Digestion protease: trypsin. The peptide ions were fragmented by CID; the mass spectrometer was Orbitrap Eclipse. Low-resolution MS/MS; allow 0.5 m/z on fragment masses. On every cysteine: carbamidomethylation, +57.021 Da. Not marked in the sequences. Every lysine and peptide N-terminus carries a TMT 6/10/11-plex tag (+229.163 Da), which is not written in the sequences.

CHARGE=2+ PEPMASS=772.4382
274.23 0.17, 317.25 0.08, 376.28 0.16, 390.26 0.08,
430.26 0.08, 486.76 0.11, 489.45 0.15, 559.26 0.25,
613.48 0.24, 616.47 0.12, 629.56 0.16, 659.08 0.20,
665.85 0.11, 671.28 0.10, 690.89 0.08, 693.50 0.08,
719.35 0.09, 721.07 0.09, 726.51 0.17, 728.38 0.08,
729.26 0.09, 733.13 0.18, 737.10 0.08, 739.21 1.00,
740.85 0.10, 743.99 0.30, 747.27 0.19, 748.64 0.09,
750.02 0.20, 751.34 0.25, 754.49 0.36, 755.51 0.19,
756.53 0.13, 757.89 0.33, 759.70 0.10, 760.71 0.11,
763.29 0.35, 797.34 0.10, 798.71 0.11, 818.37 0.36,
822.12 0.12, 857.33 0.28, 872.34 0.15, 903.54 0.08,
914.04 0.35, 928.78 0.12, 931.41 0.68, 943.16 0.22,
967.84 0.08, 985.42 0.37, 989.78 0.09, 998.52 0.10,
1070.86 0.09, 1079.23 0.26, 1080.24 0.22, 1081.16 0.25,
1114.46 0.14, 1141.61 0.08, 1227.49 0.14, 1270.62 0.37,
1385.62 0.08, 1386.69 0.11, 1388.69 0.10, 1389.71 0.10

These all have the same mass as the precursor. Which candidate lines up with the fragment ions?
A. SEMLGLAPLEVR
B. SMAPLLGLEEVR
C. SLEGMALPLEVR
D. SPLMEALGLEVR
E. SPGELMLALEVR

Best fit: C

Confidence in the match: 99%
Marked peaks:
274.23,y2
317.25,b1
430.26,b2
559.26,b3
613.48,y5
616.47,b4
719.35,a5
726.51,y6
729.26,b5-H2O
747.27,b5
763.29,prec-H2O++
797.34,y7
818.37,b6
931.41,b7
985.42,y9
1114.46,y10
1141.61,b9
1227.49,y11
1270.62,b10